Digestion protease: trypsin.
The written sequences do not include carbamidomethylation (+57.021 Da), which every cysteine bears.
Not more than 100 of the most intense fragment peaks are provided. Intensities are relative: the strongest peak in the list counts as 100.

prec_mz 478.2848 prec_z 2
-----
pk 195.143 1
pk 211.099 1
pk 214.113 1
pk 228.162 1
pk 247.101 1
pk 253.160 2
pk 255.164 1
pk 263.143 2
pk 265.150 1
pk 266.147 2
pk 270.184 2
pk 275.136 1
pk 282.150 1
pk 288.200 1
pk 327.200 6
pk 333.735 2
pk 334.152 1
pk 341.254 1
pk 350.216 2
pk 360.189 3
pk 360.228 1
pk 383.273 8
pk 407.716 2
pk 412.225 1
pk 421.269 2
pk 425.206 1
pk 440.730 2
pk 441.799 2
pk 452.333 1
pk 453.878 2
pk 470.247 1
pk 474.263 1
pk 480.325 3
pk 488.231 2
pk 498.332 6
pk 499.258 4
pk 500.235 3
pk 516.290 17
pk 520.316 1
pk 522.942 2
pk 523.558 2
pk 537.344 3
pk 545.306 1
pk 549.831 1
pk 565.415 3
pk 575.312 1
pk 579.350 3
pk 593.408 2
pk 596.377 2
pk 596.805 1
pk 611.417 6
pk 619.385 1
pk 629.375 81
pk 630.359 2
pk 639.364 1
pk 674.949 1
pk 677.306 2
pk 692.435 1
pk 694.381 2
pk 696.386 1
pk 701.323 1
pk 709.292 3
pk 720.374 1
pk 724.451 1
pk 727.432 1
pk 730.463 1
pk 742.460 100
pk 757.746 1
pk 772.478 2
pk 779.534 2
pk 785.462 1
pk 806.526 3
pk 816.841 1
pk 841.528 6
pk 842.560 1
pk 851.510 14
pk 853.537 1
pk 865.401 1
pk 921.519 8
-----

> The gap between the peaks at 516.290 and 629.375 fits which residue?
The step is 113.085; leucine or isoleucine (L/I) has residue mass 113.084 and matches it.

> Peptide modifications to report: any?
Negative.

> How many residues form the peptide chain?
Length: 8 residues.

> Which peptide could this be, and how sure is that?
NVILRPLM [confident]

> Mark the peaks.
y6 (742.46) | y5 (629.38) | y4 (516.29) | int(ILR) (383.27) | b3 (327.20) | y7 (841.53) | y4-NH3 (499.26) | b7 (806.53) | y3 (360.19) | int(ILRP) (480.33) | b5-NH3 (579.35) | b5 (596.38) | y2 (263.14) | y7²⁺ (421.27)

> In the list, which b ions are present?
b3, b5 and b7.